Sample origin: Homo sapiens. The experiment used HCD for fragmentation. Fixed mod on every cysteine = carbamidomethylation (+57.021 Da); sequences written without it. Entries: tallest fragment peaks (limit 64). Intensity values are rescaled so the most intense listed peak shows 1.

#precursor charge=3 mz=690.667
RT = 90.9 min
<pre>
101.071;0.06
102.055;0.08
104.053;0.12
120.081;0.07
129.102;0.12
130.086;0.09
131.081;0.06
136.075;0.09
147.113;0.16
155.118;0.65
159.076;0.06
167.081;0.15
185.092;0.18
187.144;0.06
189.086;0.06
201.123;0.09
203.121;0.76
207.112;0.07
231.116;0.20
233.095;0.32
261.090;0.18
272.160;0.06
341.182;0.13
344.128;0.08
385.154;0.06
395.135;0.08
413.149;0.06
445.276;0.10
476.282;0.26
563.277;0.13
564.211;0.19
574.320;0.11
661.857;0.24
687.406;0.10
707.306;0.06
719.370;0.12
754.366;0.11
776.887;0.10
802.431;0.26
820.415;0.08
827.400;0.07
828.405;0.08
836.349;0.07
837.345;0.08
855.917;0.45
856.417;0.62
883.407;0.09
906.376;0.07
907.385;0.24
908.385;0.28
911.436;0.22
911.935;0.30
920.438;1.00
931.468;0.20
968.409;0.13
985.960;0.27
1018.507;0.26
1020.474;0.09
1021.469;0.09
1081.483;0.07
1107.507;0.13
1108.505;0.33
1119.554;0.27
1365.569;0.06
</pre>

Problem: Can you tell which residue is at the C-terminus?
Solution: R = arginine.

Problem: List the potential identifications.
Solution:
1) VMEGTDDGRLLEYDTVTR 99%

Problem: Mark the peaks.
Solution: 476.28 [y4] | 754.37 [y6] | 883.41 [y7] | 661.86 [y11 2+] | 719.37 [y12 2+] | 776.89 [y13 2+] | 827.40 [y14 2+] | 855.92 [y15 2+] | 920.44 [y16 2+] | 985.96 [y17 2+] | 231.12 [b2] | 911.44 [y16-H2O 2+] | 203.12 [a2] | 102.06 [immonium E] | 104.05 [immonium M] | 136.08 [immonium Y] | 856.42 [y15 2+ isotope] | 911.94 [y16-H2O 2+ isotope]